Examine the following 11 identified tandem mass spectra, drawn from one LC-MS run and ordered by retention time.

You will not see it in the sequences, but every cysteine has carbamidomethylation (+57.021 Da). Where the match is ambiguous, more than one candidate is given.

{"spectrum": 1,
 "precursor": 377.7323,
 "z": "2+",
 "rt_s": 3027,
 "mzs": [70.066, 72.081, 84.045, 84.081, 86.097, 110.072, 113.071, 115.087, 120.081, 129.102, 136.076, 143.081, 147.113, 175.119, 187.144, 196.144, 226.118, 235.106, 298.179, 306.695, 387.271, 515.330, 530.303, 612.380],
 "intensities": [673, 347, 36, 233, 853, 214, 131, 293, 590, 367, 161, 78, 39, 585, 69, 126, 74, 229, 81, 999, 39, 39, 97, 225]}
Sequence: AAPQVLR, 90%
Formula: C33H59N11O9; Mass error: +0.4 ppm; Source protein: Lipoprotein (PP_1146, Q88NQ9); Protein's organism: Pseudomonas putida
Peaks accounted for: 175.119 is y_1, 387.271 is y_3, 515.330 is y_4, 612.380 is y_5, 306.695 is y_5++, 143.081 is b_2, 298.179 is y_5-NH3++, 115.087 is a_2, 226.118 is int PQ, 70.066 is imm P, 72.081 is imm V, 84.045 is imm Q-NH3, 86.097 is imm L/I

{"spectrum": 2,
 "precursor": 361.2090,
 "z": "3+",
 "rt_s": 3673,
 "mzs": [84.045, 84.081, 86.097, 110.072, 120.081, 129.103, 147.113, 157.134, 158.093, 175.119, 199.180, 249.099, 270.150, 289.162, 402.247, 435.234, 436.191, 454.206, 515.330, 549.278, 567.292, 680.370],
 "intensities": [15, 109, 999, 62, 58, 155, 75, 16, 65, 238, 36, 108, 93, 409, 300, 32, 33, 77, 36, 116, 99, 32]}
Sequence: SGAHTIIIGGR, 99%
Formula: C46H80N16O14; Mass error: +1.1 ppm; Source protein: Glutamate 5-kinase (proB, Q88Q07); Protein's organism: Pseudomonas putida
Peaks accounted for: 175.119 is y_1, 289.162 is y_3, 402.247 is y_4, 515.330 is y_5, 454.206 is b_5, 567.292 is b_6, 680.370 is b_7, 158.093 is y_1-NH3, 436.191 is b_5-H2O, 549.278 is b_6-H2O, 86.097 is imm L/I, 110.072 is imm H

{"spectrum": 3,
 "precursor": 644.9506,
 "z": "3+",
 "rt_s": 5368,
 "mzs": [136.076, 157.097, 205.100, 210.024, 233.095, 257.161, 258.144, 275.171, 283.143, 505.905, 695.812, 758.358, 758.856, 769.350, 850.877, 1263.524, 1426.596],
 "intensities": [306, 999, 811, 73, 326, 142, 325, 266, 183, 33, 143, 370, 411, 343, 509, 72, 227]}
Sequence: TMYFNDDNRESGIDQK, 90%
Formula: C80H121N23O31S; Mass error: -1.0 ppm; Source protein: Outer-membrane porin E (oprE, Q88R99); Protein's organism: Pseudomonas putida
Peaks accounted for: 275.171 is y_2, 695.812 is y_12++, 769.350 is y_13++, 850.877 is y_14++, 233.095 is b_2, 257.161 is y_2-H2O, 258.144 is y_2-NH3, 205.100 is a_2, 136.076 is imm Y

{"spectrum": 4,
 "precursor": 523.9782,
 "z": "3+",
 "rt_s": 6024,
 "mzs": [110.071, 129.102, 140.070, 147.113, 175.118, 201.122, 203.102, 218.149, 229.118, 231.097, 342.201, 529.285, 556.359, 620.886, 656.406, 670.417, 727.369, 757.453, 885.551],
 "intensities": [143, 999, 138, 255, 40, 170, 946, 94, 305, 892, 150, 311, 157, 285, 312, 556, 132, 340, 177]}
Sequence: TEVELLKTPNLGKK, 99%
Formula: C70H124N18O22; Mass error: -0.6 ppm; Source protein: DNA-directed RNA polymerase subunit alpha (rpoA, Q88QL1); Protein's organism: Pseudomonas putida
Peaks accounted for: 147.113 is y_1, 656.406 is y_6, 757.453 is y_7, 885.551 is y_8, 556.359 is y_10++, 620.886 is y_11++, 670.417 is y_12++, 231.097 is b_2, 129.102 is y_1-H2O, 203.102 is a_2, 201.122 is int EV-CO, 229.118 is int EV, 342.201 is int VEL

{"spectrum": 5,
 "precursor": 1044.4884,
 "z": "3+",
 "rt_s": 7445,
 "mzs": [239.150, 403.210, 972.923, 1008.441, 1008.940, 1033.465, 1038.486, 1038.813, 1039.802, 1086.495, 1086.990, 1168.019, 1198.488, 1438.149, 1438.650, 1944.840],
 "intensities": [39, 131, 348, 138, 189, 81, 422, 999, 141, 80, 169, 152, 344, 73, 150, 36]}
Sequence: QKANQNLYGVAPYQETKGEEYMGEPMR, 90%
Formula: C135H207N37O45S2; Mass error: -1.7 ppm; Source protein: RNA polymerase-binding transcription factor DksA (dksA, Q88DX5); Protein's organism: Pseudomonas putida
Peaks accounted for: 403.210 is y_3, 1198.488 is y_10, 1944.840 is y_16, 972.923 is y_16++, 1008.441 is y_17++, 1086.495 is y_19++, 1168.019 is y_20++, 1438.149 is y_25++, 239.150 is b_2-H2O, 1038.486 is prec-H2O+++, 1038.813 is prec-NH3+++, 1008.940 is y_17++ M+1, 1086.990 is y_19++ M+1, 1438.650 is y_25++ M+1

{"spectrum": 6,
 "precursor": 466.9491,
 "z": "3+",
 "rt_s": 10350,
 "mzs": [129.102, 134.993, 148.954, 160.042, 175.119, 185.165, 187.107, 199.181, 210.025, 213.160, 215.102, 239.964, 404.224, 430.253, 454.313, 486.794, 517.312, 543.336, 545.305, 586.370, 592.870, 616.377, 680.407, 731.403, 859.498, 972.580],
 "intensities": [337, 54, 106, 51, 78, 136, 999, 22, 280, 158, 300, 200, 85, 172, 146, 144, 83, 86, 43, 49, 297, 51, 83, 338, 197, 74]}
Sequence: DVVLLKDVLQTR, 95%
Formula: C62H111N17O19; Mass error: +0.9 ppm; Source protein: Pyridoxine 5'-phosphate synthase (pdxJ, Q88MY2); Protein's organism: Pseudomonas putida
Peaks accounted for: 175.119 is y_1, 404.224 is y_3, 517.312 is y_4, 616.377 is y_5, 731.403 is y_6, 859.498 is y_7, 430.253 is y_7++, 972.580 is y_8, 486.794 is y_8++, 543.336 is y_9++, 592.870 is y_10++, 215.102 is b_2, 187.107 is a_2, 185.165 is int VL-CO, 213.160 is int VL

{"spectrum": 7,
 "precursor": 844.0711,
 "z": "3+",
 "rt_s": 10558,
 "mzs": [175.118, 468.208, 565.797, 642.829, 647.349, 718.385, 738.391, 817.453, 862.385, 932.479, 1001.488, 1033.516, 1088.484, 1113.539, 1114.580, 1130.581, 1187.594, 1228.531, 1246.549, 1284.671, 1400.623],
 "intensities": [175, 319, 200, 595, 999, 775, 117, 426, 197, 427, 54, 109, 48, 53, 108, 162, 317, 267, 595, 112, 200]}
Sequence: SAFSFQGHPEASPGPTDVAPLFDR, 90%
Formula: C114H164N30O36; Mass error: -0.4 ppm; Source protein: Carbamoyl phosphate synthase small chain (carA, Q88DU5); Protein's organism: Pseudomonas putida
Peaks accounted for: 175.118 is y_1, 647.349 is y_5, 718.385 is y_6, 817.453 is y_7, 932.479 is y_8, 1033.516 is y_9, 1130.581 is y_10, 565.797 is y_10++, 1187.594 is y_11, 1284.671 is y_12, 642.829 is y_12++, 862.385 is b_8, 1088.484 is b_10, 1246.549 is b_12, 1400.623 is b_14, 1113.539 is y_10-NH3, 1228.531 is b_12-H2O, 468.208 is int PGPTD

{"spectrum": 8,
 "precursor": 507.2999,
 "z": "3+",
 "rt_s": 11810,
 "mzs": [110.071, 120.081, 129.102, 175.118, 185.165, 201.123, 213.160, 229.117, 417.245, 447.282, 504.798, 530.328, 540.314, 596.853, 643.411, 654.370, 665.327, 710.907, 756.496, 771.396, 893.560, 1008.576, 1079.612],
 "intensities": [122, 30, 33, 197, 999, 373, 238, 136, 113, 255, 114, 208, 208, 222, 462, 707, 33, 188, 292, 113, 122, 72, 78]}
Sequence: VLDIADHLLLIER, 99%
Formula: C69H118N18O20; Mass error: +0.6 ppm; Source protein: YqcC-like domain-containing protein (PP_4681, Q88DY7); Protein's organism: Pseudomonas putida
Peaks accounted for: 175.118 is y_1, 417.245 is y_3, 530.328 is y_4, 643.411 is y_5, 756.496 is y_6, 893.560 is y_7, 447.282 is y_7++, 1008.576 is y_8, 504.798 is y_8++, 1079.612 is y_9, 540.314 is y_9++, 596.853 is y_10++, 654.370 is y_11++, 710.907 is y_12++, 213.160 is b_2, 185.165 is a_2, 201.123 is int LD-CO, 229.117 is int LD, 110.071 is imm H

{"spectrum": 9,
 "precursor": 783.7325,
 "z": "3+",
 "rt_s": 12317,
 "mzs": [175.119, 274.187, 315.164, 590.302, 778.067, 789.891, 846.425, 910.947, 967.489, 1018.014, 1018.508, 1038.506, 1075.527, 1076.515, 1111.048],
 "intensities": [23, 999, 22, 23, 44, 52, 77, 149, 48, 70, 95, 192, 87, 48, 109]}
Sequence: KADTIELGNLDVWRDFSDVR, 99%
Formula: C103H161N29O34; Mass error: -0.2 ppm; Source protein: Oxidoreductase Rmd (rmd, Q88LX7); Protein's organism: Pseudomonas putida
Peaks accounted for: 175.119 is y_1, 274.187 is y_2, 590.302 is y_9++, 789.891 is y_13++, 846.425 is y_14++, 910.947 is y_15++, 967.489 is y_16++, 1018.014 is y_17++, 1075.527 is y_18++, 1111.048 is y_19++, 315.164 is b_3, 1038.506 is b_18++, 1018.508 is y_17++ M+1

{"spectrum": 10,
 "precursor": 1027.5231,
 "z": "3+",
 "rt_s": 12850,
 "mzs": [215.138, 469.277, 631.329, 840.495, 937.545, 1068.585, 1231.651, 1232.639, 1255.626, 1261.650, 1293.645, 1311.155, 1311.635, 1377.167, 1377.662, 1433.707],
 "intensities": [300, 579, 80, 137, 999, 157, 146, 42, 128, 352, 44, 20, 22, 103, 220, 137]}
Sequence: TIIDQGGAEQLLGHGDMLYMPPGTSLPIR, 90%
Formula: C135H218N36O42S2; Mass error: +0.1 ppm; Source protein: DNA translocase FtsK (ftsK, Q88FS8); Protein's organism: Pseudomonas putida
Peaks accounted for: 840.495 is y_8, 937.545 is y_9, 469.277 is y_9++, 1068.585 is y_10, 1231.651 is y_11, 1255.626 is y_24++, 1377.167 is y_26++, 1433.707 is y_27++, 215.138 is b_2, 1311.155 is y_25-NH3++, 1377.662 is y_26++ M+1

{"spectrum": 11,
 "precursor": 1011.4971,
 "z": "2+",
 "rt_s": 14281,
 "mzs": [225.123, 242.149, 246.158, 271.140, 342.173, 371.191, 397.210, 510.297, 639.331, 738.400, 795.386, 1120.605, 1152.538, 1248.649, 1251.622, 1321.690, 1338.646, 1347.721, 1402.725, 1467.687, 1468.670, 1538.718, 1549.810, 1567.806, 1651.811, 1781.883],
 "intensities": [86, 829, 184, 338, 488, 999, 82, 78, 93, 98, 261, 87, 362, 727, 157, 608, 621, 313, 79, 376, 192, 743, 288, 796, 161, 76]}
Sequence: LQELAESVDELYQDLEK, 99%
Formula: C88H140N20O34; Mass error: -2.2 ppm; Source protein: DNA-binding response regulator, LuxR family (PP_0574, Q88QC0); Protein's organism: Pseudomonas putida
Peaks accounted for: 795.386 is y_6, 1152.538 is y_9, 1338.646 is y_11, 1467.687 is y_12, 1538.718 is y_13, 1651.811 is y_14, 242.149 is b_2, 371.191 is b_3, 225.123 is b_2-NH3

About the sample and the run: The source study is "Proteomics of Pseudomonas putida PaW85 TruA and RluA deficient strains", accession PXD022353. The origin of the sample is Pseudomonas putida KT2440. The sample: strain: PaW85 (KT2440 isogenic); material: whole cells; genotype: rluA deletion; medium: M9 glucose + casamino acids; time: mid-log phase. The peptides result from digestion with trypsin. Data were collected on LTQ Orbitrap XL.